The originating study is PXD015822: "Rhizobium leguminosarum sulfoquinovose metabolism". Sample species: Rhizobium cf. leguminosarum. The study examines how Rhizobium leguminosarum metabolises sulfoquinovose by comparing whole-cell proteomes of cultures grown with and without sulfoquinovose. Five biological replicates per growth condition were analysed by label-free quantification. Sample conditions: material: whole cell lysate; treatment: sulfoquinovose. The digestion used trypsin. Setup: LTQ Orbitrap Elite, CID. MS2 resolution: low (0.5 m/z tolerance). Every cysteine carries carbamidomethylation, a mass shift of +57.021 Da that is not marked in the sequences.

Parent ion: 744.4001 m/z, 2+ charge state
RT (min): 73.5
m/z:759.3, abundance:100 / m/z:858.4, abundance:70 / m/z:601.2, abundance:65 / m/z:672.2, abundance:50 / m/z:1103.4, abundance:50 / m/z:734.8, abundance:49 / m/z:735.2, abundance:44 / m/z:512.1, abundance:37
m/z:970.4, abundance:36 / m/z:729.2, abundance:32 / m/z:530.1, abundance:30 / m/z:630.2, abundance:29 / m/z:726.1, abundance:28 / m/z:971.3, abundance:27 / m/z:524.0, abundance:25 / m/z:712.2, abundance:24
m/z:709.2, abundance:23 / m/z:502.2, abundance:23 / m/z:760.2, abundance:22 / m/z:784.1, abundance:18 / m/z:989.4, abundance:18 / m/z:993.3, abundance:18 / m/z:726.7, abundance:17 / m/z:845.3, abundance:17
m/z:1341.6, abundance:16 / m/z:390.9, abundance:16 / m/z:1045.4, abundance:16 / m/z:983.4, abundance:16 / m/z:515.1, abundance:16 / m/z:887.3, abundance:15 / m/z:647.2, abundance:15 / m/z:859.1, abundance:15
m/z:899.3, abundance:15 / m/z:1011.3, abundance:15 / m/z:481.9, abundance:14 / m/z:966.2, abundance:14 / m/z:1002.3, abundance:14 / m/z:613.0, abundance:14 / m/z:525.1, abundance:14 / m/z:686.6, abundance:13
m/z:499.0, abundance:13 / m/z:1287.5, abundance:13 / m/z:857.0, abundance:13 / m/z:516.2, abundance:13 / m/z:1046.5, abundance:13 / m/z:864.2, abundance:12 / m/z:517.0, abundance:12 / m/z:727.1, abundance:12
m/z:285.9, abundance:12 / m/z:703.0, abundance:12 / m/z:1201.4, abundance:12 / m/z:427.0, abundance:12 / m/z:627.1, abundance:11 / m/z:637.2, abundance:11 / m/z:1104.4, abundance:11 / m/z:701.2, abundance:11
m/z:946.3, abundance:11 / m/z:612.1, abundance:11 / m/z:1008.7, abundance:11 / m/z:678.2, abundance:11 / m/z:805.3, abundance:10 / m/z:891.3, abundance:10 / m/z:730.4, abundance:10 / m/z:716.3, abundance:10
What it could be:
1. VADVNMVSAPIMIK | 0.99
Modifications: none
Elemental formula: C65H114N16O19S2
Share of listed intensity explained: 45%
Bonds covered: 8 of 13
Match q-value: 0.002
Neutral mass: 1486.786 Da
Termini: one end was not made by the enzyme
Fragment ions: b3 = 285.9 | b5 = 499.0 | y5 = 601.2 | b6-18 = 612.1 | b6-17 = 613.0 | b6 = 630.2 | y6 = 672.2 | a7 = 701.2 | b7-17 = 712.2 | b7 = 729.2 | prec-18^2+ = 735.2 | y7 = 759.3 | y7 iso1 = 760.2 | y8 = 858.4 | b9 = 887.3 | b10-18 = 966.2 | y9 = 989.4 | y10 = 1103.4 | y10 iso1 = 1104.4 | b13 = 1341.6